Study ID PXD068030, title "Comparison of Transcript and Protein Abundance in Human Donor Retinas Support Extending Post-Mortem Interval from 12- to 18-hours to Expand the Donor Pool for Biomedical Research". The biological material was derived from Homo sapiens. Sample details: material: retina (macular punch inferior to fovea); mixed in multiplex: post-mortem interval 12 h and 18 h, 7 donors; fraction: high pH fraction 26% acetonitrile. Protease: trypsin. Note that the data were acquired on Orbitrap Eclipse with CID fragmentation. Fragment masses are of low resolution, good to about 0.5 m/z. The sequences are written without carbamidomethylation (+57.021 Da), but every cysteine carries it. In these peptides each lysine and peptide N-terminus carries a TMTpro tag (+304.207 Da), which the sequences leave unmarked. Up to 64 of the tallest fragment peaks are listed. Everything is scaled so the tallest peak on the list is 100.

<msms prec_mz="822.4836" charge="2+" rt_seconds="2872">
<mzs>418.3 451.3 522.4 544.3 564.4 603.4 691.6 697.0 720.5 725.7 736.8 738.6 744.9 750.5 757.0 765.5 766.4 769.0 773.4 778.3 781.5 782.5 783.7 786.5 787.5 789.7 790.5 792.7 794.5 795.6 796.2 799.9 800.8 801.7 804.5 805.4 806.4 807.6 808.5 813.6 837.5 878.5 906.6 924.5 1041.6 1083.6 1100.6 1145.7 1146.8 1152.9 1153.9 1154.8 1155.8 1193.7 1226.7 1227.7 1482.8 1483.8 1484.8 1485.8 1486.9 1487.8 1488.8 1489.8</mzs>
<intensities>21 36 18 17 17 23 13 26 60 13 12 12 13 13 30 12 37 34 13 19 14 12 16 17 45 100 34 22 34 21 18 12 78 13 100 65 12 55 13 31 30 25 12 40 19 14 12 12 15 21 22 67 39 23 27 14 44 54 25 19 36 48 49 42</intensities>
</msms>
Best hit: LGQYASPTAK
Confidence: firm
Modified residues: only the fixed ones
Elemental formula: C62[13C]14H124N14[15N]4O21
Monoisotopic mass: 1642.9540 Da
Explained intensity: 26%
Neutral mass: 1642.953 Da
Labelled peaks: 418.3 is b1, 451.3 is y1, 522.4 is y2, 603.4 is b3, 720.5 is y4, 766.4 is b4, 807.6 is y5, 808.5 is y5 M+1, 813.6 is prec-H2O^2+, 837.5 is b5, 878.5 is y6, 906.6 is b6-H2O, 924.5 is b6, 1041.6 is y7, 1193.7 is b9, 1226.7 is y9, 1227.7 is y9 M+1